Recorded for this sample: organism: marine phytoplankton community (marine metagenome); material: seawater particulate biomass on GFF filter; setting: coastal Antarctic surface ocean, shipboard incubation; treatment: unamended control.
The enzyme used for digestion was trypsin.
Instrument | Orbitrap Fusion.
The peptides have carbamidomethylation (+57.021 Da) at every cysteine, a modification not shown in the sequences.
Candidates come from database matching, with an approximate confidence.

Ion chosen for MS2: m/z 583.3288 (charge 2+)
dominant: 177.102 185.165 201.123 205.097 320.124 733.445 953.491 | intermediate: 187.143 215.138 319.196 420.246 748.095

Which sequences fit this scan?
GFDITIVTTAK - confident

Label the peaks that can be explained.
319.196 → y(3) +TAK
420.246 → y(4) +T
733.445 → y(7) +TIV
205.097 → b(2) +GF
320.124 → b(3) +D
201.123 → y(2)-NH3
177.102 → a(2)
187.143 → internal IT-CO
215.138 → internal IT

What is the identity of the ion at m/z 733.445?
m/z 733.445 is due to y(7), that is, the last 7 residues (TIVTTAK), charge 1+.